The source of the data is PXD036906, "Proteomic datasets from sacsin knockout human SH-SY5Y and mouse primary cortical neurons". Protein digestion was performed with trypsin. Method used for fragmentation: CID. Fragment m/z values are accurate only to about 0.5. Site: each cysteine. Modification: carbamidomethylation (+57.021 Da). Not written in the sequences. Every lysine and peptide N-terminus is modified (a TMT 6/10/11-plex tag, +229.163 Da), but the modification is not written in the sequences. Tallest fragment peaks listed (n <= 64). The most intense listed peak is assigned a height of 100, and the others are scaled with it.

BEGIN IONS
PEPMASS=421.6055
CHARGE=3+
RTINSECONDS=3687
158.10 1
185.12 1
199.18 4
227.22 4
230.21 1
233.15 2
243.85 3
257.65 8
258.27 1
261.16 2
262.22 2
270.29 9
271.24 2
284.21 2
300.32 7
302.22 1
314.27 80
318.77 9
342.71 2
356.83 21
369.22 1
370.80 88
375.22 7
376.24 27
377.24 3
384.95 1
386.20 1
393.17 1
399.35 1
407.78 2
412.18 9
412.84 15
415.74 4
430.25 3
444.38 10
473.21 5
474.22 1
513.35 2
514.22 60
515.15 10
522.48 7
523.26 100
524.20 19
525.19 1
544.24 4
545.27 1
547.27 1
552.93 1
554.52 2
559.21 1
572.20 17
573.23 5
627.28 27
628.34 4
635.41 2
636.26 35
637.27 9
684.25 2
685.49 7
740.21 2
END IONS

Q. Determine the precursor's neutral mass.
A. Multiplying (m/z − 1.00728) by 3 gives a neutral mass of 1261.795 Da.

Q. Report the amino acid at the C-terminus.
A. Lysine, i.e. K.

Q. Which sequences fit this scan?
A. RAGILM(+15.99)K, probability 0.99

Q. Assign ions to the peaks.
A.
b3^2 257.65
y2^2 262.22
b4^2 314.27
y3^2 318.77
b5^2 370.80
y4^2 375.22
y1 376.24
y1 iso1 377.24
b6^2 444.38
b3 514.22
b3 iso1 515.15
y2 523.26
y2 iso1 524.20
b4 627.28
b4 iso1 628.34
y3 636.26
y3 iso1 637.27

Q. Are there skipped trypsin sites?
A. Missed cleavage count: 1; located after R1.